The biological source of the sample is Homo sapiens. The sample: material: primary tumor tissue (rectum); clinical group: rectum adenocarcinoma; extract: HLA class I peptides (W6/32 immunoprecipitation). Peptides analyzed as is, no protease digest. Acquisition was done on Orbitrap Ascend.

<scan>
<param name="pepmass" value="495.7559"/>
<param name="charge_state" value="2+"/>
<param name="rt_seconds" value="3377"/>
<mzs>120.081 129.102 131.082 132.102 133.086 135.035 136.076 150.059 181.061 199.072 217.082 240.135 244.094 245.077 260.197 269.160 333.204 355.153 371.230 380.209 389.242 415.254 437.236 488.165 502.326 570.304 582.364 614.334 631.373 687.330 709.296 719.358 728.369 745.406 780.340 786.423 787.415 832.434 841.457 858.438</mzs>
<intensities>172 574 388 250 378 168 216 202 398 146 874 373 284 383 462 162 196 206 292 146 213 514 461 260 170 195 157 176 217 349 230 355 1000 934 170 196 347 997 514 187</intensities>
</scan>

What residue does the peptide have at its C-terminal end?
The residue is methionine (M).

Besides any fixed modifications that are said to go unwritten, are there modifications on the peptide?
No.

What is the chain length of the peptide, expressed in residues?
The peptide has 9 residues.

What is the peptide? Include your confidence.
SALNRADLM
Match confidence: 99%

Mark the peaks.
150.059 is y1, 719.358 is y6, 832.434 is y7, 728.369 is b7, 841.457 is b8, 131.082 is a2